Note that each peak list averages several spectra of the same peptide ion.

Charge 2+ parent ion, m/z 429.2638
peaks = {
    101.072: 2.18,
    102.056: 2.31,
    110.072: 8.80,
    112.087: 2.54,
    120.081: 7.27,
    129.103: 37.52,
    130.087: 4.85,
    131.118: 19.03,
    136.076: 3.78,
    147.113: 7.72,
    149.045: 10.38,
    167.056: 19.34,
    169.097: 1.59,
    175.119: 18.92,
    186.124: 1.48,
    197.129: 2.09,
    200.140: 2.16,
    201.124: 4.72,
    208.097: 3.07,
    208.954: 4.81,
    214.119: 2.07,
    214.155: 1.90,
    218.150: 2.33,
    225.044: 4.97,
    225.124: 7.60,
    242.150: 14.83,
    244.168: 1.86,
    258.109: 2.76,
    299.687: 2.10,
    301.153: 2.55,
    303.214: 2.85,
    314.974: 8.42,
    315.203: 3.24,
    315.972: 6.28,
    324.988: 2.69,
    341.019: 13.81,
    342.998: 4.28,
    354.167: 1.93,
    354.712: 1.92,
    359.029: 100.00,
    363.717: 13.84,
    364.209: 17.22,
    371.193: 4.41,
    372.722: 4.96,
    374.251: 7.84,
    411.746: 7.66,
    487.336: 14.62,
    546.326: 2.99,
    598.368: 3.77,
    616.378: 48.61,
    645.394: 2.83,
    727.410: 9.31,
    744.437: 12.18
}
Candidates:
1. LQELAKR, confident, 99%
PTMs: none
Intensity explained: 39%
Source protein: 2-oxoglutarate dehydrogenase E1 component (sucA, P0AFG3)
Position in protein: 554-560
Organism: Escherichia coli
Stretches of unproven order: none
What each peak is:
Q immonium	101.072
E immonium	102.056
R-NH3 immonium	112.087
y1	175.119
a2	214.155
b2-NH3	225.124
b2	242.150
y5-H2O++	299.687
y2	303.214
b3-NH3	354.167
y6-H2O++	363.717
y6-NH3++	364.209
b3	371.193
y6++	372.722
y3	374.251
y4	487.336
y5-H2O	598.368
y5	616.378
y6-NH3	727.410
y6	744.437

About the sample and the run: The sample under study is from Escherichia coli. Fragmentation technique: HCD.